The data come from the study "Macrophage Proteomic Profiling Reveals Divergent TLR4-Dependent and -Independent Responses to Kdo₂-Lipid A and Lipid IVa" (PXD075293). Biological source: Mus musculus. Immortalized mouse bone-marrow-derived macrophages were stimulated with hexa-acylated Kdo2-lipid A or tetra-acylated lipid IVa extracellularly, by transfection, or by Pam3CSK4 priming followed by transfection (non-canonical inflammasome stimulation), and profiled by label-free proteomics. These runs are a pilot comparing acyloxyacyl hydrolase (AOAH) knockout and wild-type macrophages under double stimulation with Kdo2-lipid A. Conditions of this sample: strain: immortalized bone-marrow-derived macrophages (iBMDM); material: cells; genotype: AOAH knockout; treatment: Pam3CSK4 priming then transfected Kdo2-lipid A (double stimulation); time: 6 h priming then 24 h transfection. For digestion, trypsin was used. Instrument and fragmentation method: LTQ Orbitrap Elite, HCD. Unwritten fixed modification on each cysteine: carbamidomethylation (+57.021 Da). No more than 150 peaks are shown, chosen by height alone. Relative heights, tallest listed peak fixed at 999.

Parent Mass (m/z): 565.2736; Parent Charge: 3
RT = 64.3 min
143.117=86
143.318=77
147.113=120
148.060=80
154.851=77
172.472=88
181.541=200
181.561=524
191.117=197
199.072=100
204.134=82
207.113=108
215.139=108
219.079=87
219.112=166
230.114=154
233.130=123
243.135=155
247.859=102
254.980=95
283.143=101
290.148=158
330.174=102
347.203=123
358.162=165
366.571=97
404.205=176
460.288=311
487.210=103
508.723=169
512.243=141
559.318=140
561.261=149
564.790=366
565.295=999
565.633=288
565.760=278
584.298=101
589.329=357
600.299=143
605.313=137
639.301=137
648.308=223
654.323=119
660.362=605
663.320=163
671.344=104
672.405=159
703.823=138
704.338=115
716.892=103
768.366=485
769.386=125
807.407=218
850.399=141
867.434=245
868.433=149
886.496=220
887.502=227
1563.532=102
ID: TQEQLASEM(+15.99)AELTAR
Assignment confidence: 99%
Modified residues: oxidation on M9 | Precursor mass error: +0.1 ppm | Share of listed intensity explained: 23% | Bond coverage: 9 of 14 | Protein: Moesin (Msn, P26041) | Observed mass: 1692.799 Da | Residues whose order the peaks leave open: T1-Q2, E3-Q4, S7-E8, T13-R15
Labelled peaks:
660.362  y6
589.329  y5
460.288  y4
807.407  y7
404.205  y7 2+
230.114  b2
600.299  b5
512.243  y9 2+
347.203  y3
671.344  b6
487.210  b4
330.174  y3-NH3